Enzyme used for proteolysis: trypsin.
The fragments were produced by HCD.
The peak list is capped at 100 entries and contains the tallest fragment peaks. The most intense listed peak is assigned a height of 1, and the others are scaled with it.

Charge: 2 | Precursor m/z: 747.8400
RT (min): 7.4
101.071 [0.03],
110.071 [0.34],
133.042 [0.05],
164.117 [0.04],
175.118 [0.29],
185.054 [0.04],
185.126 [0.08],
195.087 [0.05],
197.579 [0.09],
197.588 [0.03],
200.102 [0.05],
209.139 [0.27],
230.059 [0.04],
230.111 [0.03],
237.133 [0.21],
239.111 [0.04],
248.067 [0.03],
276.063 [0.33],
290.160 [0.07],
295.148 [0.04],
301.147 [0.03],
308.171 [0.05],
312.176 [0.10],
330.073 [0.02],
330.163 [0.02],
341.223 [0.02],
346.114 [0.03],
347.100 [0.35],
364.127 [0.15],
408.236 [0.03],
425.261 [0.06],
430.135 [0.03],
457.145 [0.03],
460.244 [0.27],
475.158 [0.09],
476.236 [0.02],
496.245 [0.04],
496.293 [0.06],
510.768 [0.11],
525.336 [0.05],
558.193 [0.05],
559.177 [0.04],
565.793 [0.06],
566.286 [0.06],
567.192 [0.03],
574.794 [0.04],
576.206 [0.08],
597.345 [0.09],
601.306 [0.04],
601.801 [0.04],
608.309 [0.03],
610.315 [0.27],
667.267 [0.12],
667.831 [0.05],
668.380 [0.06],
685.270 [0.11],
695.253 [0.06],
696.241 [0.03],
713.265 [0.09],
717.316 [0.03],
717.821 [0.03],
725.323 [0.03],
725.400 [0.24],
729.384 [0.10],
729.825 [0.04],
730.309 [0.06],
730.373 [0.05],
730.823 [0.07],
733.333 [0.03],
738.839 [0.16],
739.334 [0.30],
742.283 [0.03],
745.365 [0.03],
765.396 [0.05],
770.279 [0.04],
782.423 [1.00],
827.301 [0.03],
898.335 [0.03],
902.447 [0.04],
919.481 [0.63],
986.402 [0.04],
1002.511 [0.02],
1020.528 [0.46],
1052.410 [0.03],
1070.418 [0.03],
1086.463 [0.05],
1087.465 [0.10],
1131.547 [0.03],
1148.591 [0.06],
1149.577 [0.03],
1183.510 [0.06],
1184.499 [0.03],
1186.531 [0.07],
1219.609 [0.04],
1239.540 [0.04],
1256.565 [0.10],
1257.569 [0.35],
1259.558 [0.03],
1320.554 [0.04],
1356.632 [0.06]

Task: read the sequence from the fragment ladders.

The 2+ precursor at m/z 747.8400 corresponds to a neutral mass of 1493.665 Da.

y fragments, read from the C-terminus, starting with one water and one proton (19.018):
y1 175.118: +156.100 = R
y2 312.176: +137.058 = H
y3 425.261: +113.085 = L/I
y4 496.293: +71.032 = A
y5 597.345: +101.052 = T
y6 668.380: +71.035 = A
y7 725.400: +57.020 = G
y8 782.423: +57.023 = G
y9 919.481: +137.058 = H
y10 1020.528: +101.047 = T
y11 1148.591: +128.063 = Q
Spacing between the final y ion and MH+: 346.08 = an open gap

b series, read from the N-terminus, beginning at a proton (1.007):
b2 276.063: +275.056 = possibly C(+57.02) + D (order not shown)
b3 347.100: +71.037 = A
b4 475.158: +128.058 = Q
b5 576.206: +101.048 = T
b6 713.265: +137.059 = H
b7 770.279: +57.014 = G
b8 827.301: +57.022 = G
b9 898.335: +71.034 = A
b11 1070.418: +172.083 = possibly A + T (order not shown)
b12 1183.510: +113.092 = L/I
MH+ - H2O - last b ion: 293.15 = possibly H + R (order not shown)

Result: [275.056]AQTHGGATALHR, incomplete where a mass is shown. L stands for leucine or isoleucine, which have the same mass.

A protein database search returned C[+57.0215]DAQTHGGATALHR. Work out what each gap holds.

Gap 275.056 -> C[+57.0215]D (275.058)
Peptide mass: 1493.679 Da (calculated).

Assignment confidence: 0.90
Peak annotations:
y8+: 782.423
y9+: 919.481
y10+: 1020.528
b3+: 347.100
imm(H): 110.071
b2+: 276.063
precursor-NH3++: 739.334
y1+: 175.118
y9++: 460.244
y12++: 610.315
y7+: 725.400
precursor-H2O++: 738.839
a6+: 685.270
y10++: 510.768
y2+: 312.176
b4+: 475.158
y5+: 597.345
b6+: 713.265
b5+: 576.206
int AL: 185.126
y11+: 1148.591
y4+: 496.293
y11-H2O++: 565.793
b6-H2O+: 695.253
y3+: 425.261
y6+: 668.380
y11-NH3++: 566.286
b12+: 1183.510
y8-NH3+: 765.396
int HG: 195.087
b5-H2O+: 558.193
int AQ: 200.102
y13++: 667.831
a1+: 133.042
b7+: 770.279
y12-NH3++: 601.801
y9-NH3+: 902.447
y12-H2O++: 601.306
int TH: 239.111
b5-NH3+: 559.177
y2-NH3+: 295.148
y11++: 574.794
imm(Q): 101.071
int QT: 230.111
b9+: 898.335
b8+: 827.301
b11-H2O+: 1052.410
b11+: 1070.418
y3-NH3+: 408.236
b4-H2O+: 457.145
b6-NH3+: 696.241
int AQT: 301.147
a2+: 248.067
y10-H2O+: 1002.511